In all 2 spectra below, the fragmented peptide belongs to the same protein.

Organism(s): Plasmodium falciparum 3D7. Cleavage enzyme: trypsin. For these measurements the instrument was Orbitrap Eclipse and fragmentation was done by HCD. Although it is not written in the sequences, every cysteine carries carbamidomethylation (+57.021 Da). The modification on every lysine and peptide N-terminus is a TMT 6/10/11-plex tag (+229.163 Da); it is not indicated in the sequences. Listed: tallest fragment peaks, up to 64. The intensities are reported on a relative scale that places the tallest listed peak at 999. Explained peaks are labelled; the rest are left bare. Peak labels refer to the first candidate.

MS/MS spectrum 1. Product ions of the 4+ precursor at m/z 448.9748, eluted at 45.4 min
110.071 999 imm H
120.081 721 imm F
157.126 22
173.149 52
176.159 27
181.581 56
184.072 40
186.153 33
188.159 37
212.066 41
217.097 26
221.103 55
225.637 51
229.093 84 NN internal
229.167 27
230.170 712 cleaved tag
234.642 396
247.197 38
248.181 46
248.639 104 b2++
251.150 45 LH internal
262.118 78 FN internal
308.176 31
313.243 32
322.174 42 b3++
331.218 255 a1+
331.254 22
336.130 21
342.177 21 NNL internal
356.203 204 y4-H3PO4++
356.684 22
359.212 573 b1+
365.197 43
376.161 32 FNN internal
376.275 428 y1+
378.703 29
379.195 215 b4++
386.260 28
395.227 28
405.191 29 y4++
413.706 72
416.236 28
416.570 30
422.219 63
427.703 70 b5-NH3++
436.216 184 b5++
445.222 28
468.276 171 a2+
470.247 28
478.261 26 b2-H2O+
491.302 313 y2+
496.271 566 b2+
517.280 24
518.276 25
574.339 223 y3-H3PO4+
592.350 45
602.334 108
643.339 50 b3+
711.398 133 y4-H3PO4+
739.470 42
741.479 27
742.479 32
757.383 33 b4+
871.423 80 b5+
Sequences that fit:
1. EHFNNLHT(ph)DK (prob. 0.99)

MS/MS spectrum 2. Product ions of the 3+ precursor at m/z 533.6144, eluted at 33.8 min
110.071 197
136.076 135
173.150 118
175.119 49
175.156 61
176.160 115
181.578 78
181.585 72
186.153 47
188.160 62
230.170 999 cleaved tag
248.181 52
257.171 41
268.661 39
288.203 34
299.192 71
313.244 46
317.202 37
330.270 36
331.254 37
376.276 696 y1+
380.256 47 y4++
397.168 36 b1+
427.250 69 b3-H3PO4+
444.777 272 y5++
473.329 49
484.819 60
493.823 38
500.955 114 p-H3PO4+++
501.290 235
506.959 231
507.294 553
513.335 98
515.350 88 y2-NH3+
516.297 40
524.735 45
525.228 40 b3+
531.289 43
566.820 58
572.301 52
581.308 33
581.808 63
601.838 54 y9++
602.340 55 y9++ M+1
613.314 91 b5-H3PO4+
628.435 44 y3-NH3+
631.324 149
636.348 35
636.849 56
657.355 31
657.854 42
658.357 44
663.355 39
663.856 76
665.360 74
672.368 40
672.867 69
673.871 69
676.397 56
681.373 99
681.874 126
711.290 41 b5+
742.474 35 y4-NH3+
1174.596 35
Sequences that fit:
1. S(ph)AGADENLRK (prob. 0.99)

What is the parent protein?
RAVE complex protein Rav1 C-terminal domain-containing protein (PF3D7_0804500, A0A143ZZV5).